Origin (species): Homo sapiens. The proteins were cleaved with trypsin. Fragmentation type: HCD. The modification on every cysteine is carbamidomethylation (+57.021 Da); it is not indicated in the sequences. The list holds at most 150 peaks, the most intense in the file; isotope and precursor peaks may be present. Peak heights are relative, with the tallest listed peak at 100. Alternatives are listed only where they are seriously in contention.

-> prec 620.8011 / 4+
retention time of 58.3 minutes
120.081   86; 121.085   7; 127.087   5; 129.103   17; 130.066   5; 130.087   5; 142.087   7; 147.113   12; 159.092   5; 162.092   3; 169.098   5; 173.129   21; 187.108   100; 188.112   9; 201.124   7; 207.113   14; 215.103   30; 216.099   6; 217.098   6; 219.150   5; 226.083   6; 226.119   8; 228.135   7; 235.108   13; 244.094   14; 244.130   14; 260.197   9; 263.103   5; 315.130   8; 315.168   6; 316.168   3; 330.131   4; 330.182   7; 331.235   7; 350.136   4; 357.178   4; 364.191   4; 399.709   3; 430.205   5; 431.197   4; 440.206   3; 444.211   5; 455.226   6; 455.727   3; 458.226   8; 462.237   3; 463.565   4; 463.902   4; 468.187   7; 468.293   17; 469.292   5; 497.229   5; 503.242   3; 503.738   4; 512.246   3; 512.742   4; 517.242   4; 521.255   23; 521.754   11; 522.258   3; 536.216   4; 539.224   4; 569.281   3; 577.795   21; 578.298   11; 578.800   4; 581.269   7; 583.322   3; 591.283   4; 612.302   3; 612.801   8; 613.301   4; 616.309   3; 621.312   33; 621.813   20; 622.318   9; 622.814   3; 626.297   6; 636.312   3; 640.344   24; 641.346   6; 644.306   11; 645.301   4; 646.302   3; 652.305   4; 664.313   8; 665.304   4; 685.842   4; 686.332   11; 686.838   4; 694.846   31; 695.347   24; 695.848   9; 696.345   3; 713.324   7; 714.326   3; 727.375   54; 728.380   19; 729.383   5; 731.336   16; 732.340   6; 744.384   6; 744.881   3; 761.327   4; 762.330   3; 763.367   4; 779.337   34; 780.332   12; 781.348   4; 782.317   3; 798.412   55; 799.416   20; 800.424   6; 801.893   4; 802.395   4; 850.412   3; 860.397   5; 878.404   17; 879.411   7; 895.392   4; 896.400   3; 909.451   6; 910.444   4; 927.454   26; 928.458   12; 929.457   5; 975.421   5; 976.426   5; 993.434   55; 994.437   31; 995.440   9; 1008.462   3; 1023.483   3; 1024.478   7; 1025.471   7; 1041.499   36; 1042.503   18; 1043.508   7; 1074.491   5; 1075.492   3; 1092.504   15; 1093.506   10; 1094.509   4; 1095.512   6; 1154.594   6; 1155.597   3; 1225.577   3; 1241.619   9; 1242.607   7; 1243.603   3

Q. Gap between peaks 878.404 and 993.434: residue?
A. gap=115.030; residue=aspartate (D); residue mass=115.027

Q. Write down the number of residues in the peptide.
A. The peptide is 22 residues long.

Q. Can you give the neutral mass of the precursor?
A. Neutral mass = 4 × (m/z − 1.00728) = 2479.175 Da.

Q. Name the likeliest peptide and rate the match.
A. {"DVDKWSFDVFSLNEASGDHALK": 0.99}

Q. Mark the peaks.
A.
147.113 → y1
260.197 → y2
331.235 → y3
468.293 → y4
583.322 → y5
640.344 → y6
727.375 → y7
364.191 → y7^2
798.412 → y8
399.709 → y8^2
927.454 → y9
1041.499 → y10
521.255 → y10^2
577.795 → y11^2
1241.619 → y12
694.846 → y13^2
463.565 → y13^3
744.384 → y14^2
801.893 → y15^2
215.103 → b2
330.131 → b3
458.226 → b4
644.306 → b5
731.336 → b6
878.404 → b7
993.434 → b8
1092.504 → b9
129.103 → y1-H2O
130.087 → y1-NH3
909.451 → y9-H2O
455.226 → y9-H2O^2
1023.483 → y10-H2O
1024.478 → y10-NH3
512.246 → y10-H2O^2
512.742 → y10-NH3^2
569.281 → y11-NH3^2
612.302 → y12-H2O^2
612.801 → y12-NH3^2
685.842 → y13-H2O^2
686.332 → y13-NH3^2
626.297 → b5-H2O
713.324 → b6-H2O
860.397 → b7-H2O
431.197 → b7-NH3^2
975.421 → b8-H2O
1074.491 → b9-H2O
187.108 → a2
616.309 → a5
850.412 → a7
173.129 → internal SL-CO
201.124 → internal SL
207.113 → internal SF-CO
216.099 → internal ASG
217.098 → internal SF-H2O
226.083 → internal NE-H2O
228.135 → internal LN
235.108 → internal SF
244.094 → internal NE
244.130 → internal DK
263.103 → internal FD
315.130 → internal NEA
315.168 → internal SLN
350.136 → internal SFD
357.178 → internal LNE
444.211 → internal SLNE
462.237 → internal FSLN
517.242 → internal DKWS
536.216 → internal WSFD
120.081 → F immonium
159.092 → W immonium
121.085 → F immonium 13C
188.112 → a2 13C
455.727 → y9-H2O^2 13C
463.902 → y13^3 13C
521.754 → y10^2 13C
522.258 → y10^2 13C2
578.298 → y11^2 13C
578.800 → y11^2 13C2
613.301 → y12-NH3^2 13C
641.346 → y6 13C
686.838 → y13-NH3^2 13C
695.347 → y13^2 13C
695.848 → y13^2 13C2
696.345 → y13^2 13C3
714.326 → b6-H2O 13C
728.380 → y7 13C
729.383 → y7 13C2
732.340 → b6 13C
744.881 → y14^2 13C
799.416 → y8 13C
800.424 → y8 13C2
802.395 → y15^2 13C
879.411 → b7 13C
928.458 → y9 13C
929.457 → y9 13C2
976.426 → b8-H2O 13C
994.437 → b8 13C
995.440 → b8 13C2
1042.503 → y10 13C
1043.508 → y10 13C2
1075.492 → b9-H2O 13C
1093.506 → b9 13C
1094.509 → b9 13C2
1095.512 → b9 13C3

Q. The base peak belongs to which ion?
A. m/z 187.108 = a2; the first 2 residues (DV), charge 1+, minus CO.

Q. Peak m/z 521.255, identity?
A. At m/z 521.255 the ion is y10^2, which denotes the last 10 residues (NEASGDHALK), charge 2+.

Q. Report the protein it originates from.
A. Dual specificity calcium/calmodulin-dependent 3',5'-cyclic nucleotide phosphodiesterase 1C (PDE1C, Q14123), residues 165 to 186.

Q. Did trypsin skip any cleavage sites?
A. 1, on the C-terminal side of K4.